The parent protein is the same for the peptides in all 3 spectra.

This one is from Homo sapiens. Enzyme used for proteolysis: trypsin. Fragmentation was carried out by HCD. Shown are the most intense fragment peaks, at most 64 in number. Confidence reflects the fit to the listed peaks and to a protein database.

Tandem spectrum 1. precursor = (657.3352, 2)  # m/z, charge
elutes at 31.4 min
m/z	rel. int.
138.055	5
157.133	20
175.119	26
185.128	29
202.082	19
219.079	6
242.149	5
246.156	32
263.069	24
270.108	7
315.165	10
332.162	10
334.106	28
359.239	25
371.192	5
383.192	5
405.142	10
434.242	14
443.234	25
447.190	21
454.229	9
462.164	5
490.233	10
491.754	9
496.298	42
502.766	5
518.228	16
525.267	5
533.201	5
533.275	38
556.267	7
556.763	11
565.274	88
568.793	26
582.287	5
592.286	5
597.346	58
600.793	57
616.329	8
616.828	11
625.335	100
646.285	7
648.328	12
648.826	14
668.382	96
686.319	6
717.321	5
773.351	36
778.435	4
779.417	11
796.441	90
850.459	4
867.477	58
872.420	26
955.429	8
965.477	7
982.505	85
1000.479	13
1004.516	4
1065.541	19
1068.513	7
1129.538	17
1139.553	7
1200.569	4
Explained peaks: {"175.119": "y1 +R", "246.156": "y2 +A", "359.239": "y3 +L", "496.298": "y4 +H", "597.346": "y5 +T", "668.382": "y6 +A", "796.441": "y7 +Q", "867.477": "y8 +A", "434.242": "y8(2+)", "982.505": "y9 +D", "491.754": "y9(2+)", "1129.538": "y10 +M[Oxidation]", "565.274": "y10(2+)", "1200.569": "y11 +A", "600.793": "y11(2+)", "185.128": "b2 +LA", "332.162": "b3 +M[Oxidation]", "447.190": "b4 +D", "518.228": "b5 +A", "646.285": "b6 +Q", "717.321": "b7 +A", "955.429": "b9 +TH", "1068.513": "b10 +L", "1139.553": "b11 +A", "778.435": "y7-H2O", "779.417": "y7-NH3", "850.459": "y8-NH3", "965.477": "y9-NH3", "1065.541": "y10-CH4SO", "533.275": "y10-CH4SO(2+)", "556.267": "y10-H2O(2+)", "556.763": "y10-NH3(2+)", "568.793": "y11-CH4SO(2+)", "383.192": "b4-CH4SO", "454.229": "b5-CH4SO", "582.287": "b6-CH4SO", "1004.516": "b10-CH4SO", "157.133": "a2", "490.233": "a5", "625.335": "precursor-CH4SO(2+)", "648.328": "precursor-H2O(2+)", "648.826": "precursor-NH3(2+)", "219.079": "internal AM[Oxidation]", "263.069": "internal M[Oxidation]D", "334.106": "internal AM[Oxidation]D", "405.142": "internal AM[Oxidation]DA", "462.164": "internal M[Oxidation]DAQ"}
Candidate: LAM[Oxidation]DAQATHLAR, probability 99%

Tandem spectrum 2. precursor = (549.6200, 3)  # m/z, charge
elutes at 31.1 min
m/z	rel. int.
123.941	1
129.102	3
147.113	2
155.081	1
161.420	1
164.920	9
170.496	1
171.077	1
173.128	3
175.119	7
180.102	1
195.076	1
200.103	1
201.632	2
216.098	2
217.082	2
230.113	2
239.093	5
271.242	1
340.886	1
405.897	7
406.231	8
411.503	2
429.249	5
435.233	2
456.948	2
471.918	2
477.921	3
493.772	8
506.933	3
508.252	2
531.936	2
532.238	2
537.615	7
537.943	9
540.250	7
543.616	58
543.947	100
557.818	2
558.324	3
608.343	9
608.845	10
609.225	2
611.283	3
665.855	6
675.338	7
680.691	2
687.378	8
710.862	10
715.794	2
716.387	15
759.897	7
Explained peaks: {"175.119": "y1 +R", "201.632": "y3(2+) +AR", "429.249": "y8(2+)", "493.772": "y9(2+) +E", "557.818": "y10(2+) +K", "608.343": "y11(2+) +T", "665.855": "y12(2+) +D", "716.387": "y13(2+) +T", "477.921": "y13(3+)", "759.897": "y14(2+) +S", "506.933": "y14(3+)", "216.098": "b2 +QS", "543.616": "precursor-H2O(3+)", "543.947": "precursor-NH3(3+)", "217.082": "internal TD", "558.324": "y10(2+) 13C", "608.845": "y11(2+) 13C"}
Candidate: QSTDTKEAAAIEARR, probability 99%

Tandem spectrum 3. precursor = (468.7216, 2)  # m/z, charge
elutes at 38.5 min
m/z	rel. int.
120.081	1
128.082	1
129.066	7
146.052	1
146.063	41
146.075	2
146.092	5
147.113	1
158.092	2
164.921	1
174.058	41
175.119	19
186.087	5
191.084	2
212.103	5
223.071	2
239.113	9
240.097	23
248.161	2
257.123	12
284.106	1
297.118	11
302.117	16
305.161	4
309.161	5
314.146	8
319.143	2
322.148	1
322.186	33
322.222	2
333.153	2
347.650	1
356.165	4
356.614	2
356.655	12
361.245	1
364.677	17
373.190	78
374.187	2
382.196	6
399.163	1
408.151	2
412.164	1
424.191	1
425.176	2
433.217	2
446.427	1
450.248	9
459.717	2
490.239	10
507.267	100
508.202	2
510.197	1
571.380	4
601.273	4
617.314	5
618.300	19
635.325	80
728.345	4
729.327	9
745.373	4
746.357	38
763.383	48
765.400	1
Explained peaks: {"175.119": "y1 +R", "322.186": "y2 +F", "450.248": "y3 +Q", "507.267": "y4 +G", "635.325": "y5 +Q", "763.383": "y6 +Q", "382.196": "y6(2+)", "174.058": "b1 +[Acetyl]-M", "302.117": "b2 +Q", "158.092": "y1-NH3", "305.161": "y2-NH3", "433.217": "y3-NH3", "490.239": "y4-NH3", "618.300": "y5-NH3", "746.357": "y6-NH3", "284.106": "b2-H2O", "412.164": "b3-H2O", "146.063": "a1", "459.717": "precursor-H2O(2+)", "186.087": "internal QG", "257.123": "internal QQ", "314.146": "internal QQG", "333.153": "internal GQF", "120.081": "imm(F)"}
Candidate: [Acetyl]-MQQGQFR, probability 99%

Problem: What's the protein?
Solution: RIB43A-like with coiled-coils protein 1 (RIBC1, Q8N443).

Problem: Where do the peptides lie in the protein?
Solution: QSTDTKEAAAIEARR (6-20), MQQGQFR (155-161), LAMDAQATHLAR (190-201).

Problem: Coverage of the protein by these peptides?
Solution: They cover 34 of 379 residues (9%).